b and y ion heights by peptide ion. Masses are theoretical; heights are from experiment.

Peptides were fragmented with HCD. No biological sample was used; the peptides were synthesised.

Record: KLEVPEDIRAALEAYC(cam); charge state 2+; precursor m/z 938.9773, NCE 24
mz[470.297]=999 <b4>,
mz[1407.657]=859 <y12>,
mz[849.957]=730 <b15^2+>,
mz[811.420]=393 <b7>,
mz[1066.535]=362 <y9>,
mz[768.425]=299 <b14^2+>,
mz[732.906]=208 <b13^2+>,
mz[342.112]=201 <y2>,
mz[179.048]=198 <y1>,
mz[371.229]=197 <b3>,
mz[242.186]=133 <b2>,
mz[1635.768]=110 <y14>,
mz[1506.726]=101 <y13>,
mz[413.149]=83 <y3>,
mz[704.332]=75 <y12^2+>,
mz[874.930]=59 <y15^2+>,
mz[542.192]=58 <y4>,
mz[953.451]=53 <y8>,
mz[924.504]=47 <b8>,
mz[655.276]=46 <y5>,
mz[1464.806]=46 <b13>,
mz[1535.843]=45 <b14>,
mz[668.385]=40 <b12^2+>,
mz[1748.852]=39 <y15>,
mz[1335.763]=38 <b12>,
mz[696.393]=32 <b6>,
mz[1222.679]=31 <b11>,
mz[1181.562]=31 <y10>,
mz[1698.906]=26 <b15>,
mz[1310.604]=22 <y11>,
mz[567.350]=19 <b5>,
mz[753.867]=18 <y13^2+>,
mz[797.350]=17 <y7>,
mz[1080.605]=16 <b9>,
mz[726.313]=15 <y6>,
mz[818.388]=14 <y14^2+>,
mz[1151.642]=10 <b10>,
mz[611.843]=7 <b11^2+>

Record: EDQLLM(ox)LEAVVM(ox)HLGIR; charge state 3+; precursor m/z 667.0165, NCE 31
mz[700.873]=999 <y12^2+>,
mz[757.415]=931 <y13^2+>,
mz[627.355]=447 <y11^2+>,
mz[813.957]=390 <y14^2+>,
mz[841.471]=377 <y7>,
mz[506.292]=347 <y9^2+>,
mz[373.135]=342 <b3>,
mz[570.813]=326 <y10^2+>,
mz[742.403]=283 <y6>,
mz[595.367]=249 <y5>,
mz[1011.577]=242 <y9>,
mz[345.224]=197 <y3>,
mz[175.119]=194 <y1>,
mz[1140.619]=136 <y10>,
mz[940.540]=119 <y8>,
mz[486.219]=100 <b4>

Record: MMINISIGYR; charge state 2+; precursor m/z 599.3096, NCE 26
mz[263.088]=999 <b2>,
mz[822.447]=976 <y7>,
mz[935.531]=946 <y8>,
mz[595.320]=839 <y5>,
mz[708.404]=336 <y6>,
mz[508.288]=307 <y4>,
mz[395.204]=285 <y3>,
mz[175.119]=253 <y1>,
mz[1066.571]=247 <y9>,
mz[376.172]=197 <b3>,
mz[490.215]=143 <b4>

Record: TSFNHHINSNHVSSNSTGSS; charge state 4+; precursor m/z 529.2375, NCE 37
mz[645.292]=999 <b11^2+>,
mz[193.082]=466 <y2>,
mz[189.087]=448 <b2>,
mz[724.316]=343 <b6>,
mz[1152.518]=310 <b10>,
mz[694.826]=293 <b12^2+>,
mz[106.050]=222 <y1>,
mz[587.257]=222 <b5>,
mz[838.880]=195 <b15^2+>,
mz[576.763]=179 <b10^2+>,
mz[837.400]=175 <b7>,
mz[764.343]=169 <y15^2+>,
mz[622.282]=154 <b17^3+>,
mz[492.564]=142 <b13^3+>,
mz[738.342]=142 <b13^2+>,
mz[430.531]=128 <b11^3+>,
mz[509.898]=112 <y15^3+>,
mz[521.575]=100 <b14^3+>,
mz[951.443]=96 <b8>,
mz[559.589]=92 <b15^3+>,
mz[476.225]=89 <b8^2+>,
mz[695.813]=83 <y14^2+>,
mz[1289.577]=61 <b11>,
mz[450.198]=60 <b4>,
mz[362.662]=55 <b6^2+>,
mz[519.741]=55 <b9^2+>,
mz[781.858]=51 <b14^2+>,
mz[1038.475]=49 <b9>,
mz[463.553]=46 <b12^3+>,
mz[882.396]=36 <b16^2+>,
mz[670.300]=30 <b19^3+>,
mz[419.204]=29 <b7^2+>

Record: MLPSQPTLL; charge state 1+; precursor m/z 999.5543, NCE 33
mz[443.286]=999 <y4>,
mz[755.430]=261 <y7>,
mz[245.186]=257 <y2>,
mz[245.132]=177 <b2>,
mz[346.234]=81 <y3>,
mz[557.275]=71 <b5>,
mz[342.185]=56 <b3>,
mz[571.345]=51 <y5>,
mz[429.217]=18 <b4>,
mz[654.328]=16 <b6>